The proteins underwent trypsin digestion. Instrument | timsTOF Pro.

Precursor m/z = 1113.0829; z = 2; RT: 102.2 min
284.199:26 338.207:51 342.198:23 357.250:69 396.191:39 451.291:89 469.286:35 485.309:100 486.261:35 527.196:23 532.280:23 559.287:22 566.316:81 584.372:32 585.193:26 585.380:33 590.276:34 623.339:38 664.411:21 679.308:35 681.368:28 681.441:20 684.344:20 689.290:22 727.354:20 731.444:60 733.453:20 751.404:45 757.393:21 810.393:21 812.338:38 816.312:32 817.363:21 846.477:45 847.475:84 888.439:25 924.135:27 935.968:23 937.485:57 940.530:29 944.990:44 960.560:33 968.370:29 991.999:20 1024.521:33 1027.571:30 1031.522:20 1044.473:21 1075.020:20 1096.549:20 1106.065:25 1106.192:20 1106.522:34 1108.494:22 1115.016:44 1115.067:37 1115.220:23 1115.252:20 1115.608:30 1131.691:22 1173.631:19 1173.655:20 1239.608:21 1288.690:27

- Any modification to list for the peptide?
  Yes, record cyclisation to pyroglutamate on the N-terminus.

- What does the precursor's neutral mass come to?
  First m/z − 1.00728, then × 2: 2224.151 Da.

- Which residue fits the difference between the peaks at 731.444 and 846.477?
  Observed difference: 115.033. Matching residue: aspartate (D). Residue mass: 115.027.

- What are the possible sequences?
  - [-17.0265]-QLILDGQWDDVIDFVQPLK: 0.99

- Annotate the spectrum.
  y3 at 357.250; y4 at 485.309; y5 at 584.372; y6 at 731.444; y7 at 846.477; y10 at 1173.655; y11 at 1288.690; b3 at 338.207; b4 at 451.291; b5 at 566.316; b6 at 623.339; b7 at 751.404; b8 at 937.485; y16-NH3 2+ at 935.968; y17-H2O 2+ at 991.999

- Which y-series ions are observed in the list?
  y3, y4, y5, y6, y7, y10 and y11.